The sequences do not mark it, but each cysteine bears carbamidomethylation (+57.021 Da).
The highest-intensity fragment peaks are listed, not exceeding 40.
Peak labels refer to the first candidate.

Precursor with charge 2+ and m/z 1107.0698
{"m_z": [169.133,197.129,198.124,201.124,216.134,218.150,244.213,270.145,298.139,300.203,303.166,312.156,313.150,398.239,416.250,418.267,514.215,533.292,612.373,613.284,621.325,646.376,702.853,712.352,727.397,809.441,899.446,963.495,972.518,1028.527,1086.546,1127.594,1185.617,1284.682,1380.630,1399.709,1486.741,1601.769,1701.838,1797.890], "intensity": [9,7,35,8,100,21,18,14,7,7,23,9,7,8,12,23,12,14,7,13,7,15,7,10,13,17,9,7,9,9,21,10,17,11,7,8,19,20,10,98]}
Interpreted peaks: int PV-CO (169.133), int PV (197.129), int SK-H2O (198.124), b2 (201.124), int SK (216.134), y2 (218.150), b3-H2O (270.145), int SSK (303.166), int PVD (312.156), b4-H2O (398.239), b4 (416.250), y4 (418.267), int PVDSD (514.215), y5 (533.292), b6 (612.373), int PVDSDV (613.284), b12++ (621.325), y6 (646.376), b13++ (702.853), b7 (727.397), y7 (809.441), y16++ (899.446), y17++ (963.495), b10 (1028.527), y9 (1086.546), b11 (1127.594), y10 (1185.617), y11 (1284.682), y12 (1399.709), y13 (1486.741), y14 (1601.769), y16 (1797.890)
Sequence: LSSKPVDSDVVNYYLDSIAK - very high, 99%
PTMs: none
Molecular formula: C99H157N23O34
Monoisotopic mass: 2212.1263 Da
Precursor error: -0.6 ppm
Intensity explained: 89%
Measured neutral mass: 2212.125 Da
Order taken from the database: L1-S2, P5-V6, S17-I18, A19-K20

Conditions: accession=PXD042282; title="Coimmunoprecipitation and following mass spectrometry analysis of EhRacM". The sample was prepared from Entamoeba histolytica HM-1:IMSS. Proteins were proteolysed with trypsin. Instrument for these spectra: Orbitrap Fusion Lumos.